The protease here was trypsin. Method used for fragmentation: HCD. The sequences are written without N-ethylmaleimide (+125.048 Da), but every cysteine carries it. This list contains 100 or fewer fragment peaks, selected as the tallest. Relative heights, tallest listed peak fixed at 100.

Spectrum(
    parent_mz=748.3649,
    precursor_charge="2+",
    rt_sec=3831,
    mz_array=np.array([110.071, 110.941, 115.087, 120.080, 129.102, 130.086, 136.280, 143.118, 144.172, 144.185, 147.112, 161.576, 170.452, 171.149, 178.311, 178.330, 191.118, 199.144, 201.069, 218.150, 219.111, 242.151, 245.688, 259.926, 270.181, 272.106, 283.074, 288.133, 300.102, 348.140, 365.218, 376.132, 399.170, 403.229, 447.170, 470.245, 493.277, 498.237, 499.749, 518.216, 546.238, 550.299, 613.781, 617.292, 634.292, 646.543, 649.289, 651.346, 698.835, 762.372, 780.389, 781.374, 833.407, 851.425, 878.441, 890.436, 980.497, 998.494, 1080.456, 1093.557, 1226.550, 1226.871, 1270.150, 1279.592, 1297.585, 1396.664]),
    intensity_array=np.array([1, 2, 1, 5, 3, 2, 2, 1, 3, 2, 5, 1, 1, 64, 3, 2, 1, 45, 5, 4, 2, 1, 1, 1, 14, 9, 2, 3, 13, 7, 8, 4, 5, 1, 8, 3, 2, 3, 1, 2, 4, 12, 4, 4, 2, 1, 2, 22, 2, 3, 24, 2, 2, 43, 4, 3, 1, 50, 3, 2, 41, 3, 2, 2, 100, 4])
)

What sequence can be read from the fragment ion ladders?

Neutral mass 1494.715 Da (precursor m/z 748.3649, 2+).

y series, C-terminal residue first, counted from water plus a proton (19.018):
y1 147.112: +128.094 = K
y2 218.150: +71.038 = A
y3 365.218: +147.068 = F
y4 493.277: +128.059 = Q
y5 550.299: +57.022 = G
y6 651.346: +101.047 = T
y7 780.389: +129.043 = E
y8 851.425: +71.036 = A
y9 998.494: +147.069 = F
y10 1226.550: +228.056 = C(+125.05)
y11 1297.585: +71.035 = A
y12 1396.664: +99.079 = V
Gap from the last y ion to MH+: 99.06 = V

b ladder, starting at 1.007 for a proton, read from the N-terminus:
b2 199.144: +198.137 = perhaps V + V
b3 270.181: +71.037 = A
b4 498.237: +228.056 = C(+125.05)

The matched sequence, VVACFAETGQFAK, has a theoretical mass of 1494.718 Da.

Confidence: confident
Peak annotations:
120.080 → imm F
129.102 → y1-H2O
130.086 → y1-NH3
147.112 → y1
171.149 → a2
191.118 → internal-FA-CO
199.144 → b2
218.150 → y2
219.111 → internal-FA
270.181 → b3
272.106 → internal-AC-CO
300.102 → internal-AC
348.140 → internal-CF-CO
365.218 → y3
376.132 → internal-CF
399.170 → internal-VAC
447.170 → internal-ACF
470.245 → a4
493.277 → y4
498.237 → b4
499.749 → y9++
546.238 → internal-VACF
550.299 → y5
613.781 → y10++
651.346 → y6
698.835 → y12++
762.372 → y7-H2O
780.389 → y7
833.407 → y8-H2O
851.425 → y8
998.494 → y9
1226.550 → y10
1297.585 → y11
1396.664 → y12